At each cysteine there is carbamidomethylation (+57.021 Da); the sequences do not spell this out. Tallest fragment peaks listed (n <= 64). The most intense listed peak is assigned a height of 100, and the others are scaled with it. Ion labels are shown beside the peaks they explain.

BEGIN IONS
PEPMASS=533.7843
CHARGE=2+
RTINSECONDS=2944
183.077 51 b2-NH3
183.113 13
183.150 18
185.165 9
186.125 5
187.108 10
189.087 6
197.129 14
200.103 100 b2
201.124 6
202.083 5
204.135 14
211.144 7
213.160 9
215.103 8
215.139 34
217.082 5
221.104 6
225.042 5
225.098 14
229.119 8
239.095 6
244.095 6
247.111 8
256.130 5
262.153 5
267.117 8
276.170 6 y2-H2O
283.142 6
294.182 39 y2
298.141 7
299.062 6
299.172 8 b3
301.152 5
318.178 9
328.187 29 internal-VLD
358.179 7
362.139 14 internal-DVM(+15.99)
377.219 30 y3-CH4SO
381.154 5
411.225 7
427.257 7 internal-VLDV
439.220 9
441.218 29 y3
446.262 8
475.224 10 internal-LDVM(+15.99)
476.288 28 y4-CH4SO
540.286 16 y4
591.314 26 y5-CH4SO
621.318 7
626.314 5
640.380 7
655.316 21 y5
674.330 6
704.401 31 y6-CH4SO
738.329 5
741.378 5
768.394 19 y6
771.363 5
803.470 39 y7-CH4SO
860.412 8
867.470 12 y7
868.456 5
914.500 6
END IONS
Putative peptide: AQVLDVM(+15.99)FK [99%]
Modifications: oxidation on M7
Formula: C48H79N11O14S
Mass error: +1.1 ppm
Share of listed intensity explained: 59%
Bond coverage: 6 of 8
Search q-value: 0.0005
Measured neutral mass: 1065.554 Da
Residues the ladder does not order: A1-Q2, F8-K9

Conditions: Digest: trypsin. Precursors were fragmented using HCD; instrument: Q Exactive.